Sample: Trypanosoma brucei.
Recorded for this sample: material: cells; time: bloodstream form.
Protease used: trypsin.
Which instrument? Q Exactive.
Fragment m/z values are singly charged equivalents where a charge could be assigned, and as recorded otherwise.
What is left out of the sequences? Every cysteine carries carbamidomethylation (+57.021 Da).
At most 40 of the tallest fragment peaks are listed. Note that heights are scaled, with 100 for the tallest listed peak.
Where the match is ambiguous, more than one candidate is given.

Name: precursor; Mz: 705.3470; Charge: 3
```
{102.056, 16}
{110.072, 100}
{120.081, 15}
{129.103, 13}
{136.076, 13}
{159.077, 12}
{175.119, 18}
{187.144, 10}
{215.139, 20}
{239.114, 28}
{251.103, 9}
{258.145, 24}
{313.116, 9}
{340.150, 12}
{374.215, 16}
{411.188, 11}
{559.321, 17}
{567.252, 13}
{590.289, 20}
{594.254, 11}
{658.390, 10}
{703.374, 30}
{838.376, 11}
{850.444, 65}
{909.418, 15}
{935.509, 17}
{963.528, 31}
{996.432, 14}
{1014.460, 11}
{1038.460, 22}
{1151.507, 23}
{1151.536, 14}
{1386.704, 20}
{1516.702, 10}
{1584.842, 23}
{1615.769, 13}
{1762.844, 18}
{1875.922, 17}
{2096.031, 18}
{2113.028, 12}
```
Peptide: HTIFVGDDEHLFLTDQAR 0.99
Formula: C94H140N26O30 | Calculated monoisotopic mass: 2113.0229 Da | Precursor error: -1.7 ppm | Backbone bonds with an ion: 11 of 17 | Taxon: Trypanosoma brucei | Residues whose order the peaks leave open: H1-T2, G6-E9, T14-D15, Q16-A17
What each peak is: 110.072 (Imm-H), 850.444 (y7), 963.528 (y8), 703.374 (y6), 239.114 (b2), 1151.507 (b10), 215.139 (int(TI)), 590.289 (y5), 175.119 (y1), 1762.844 (y15), 1875.922 (y16), 102.056 (Imm-E), 374.215 (y3), 120.081 (Imm-F), 1615.769 (y14), 567.252 (b10-18^2), 1014.460 (b9), 1516.702 (y13), 187.144 (int(TI-28))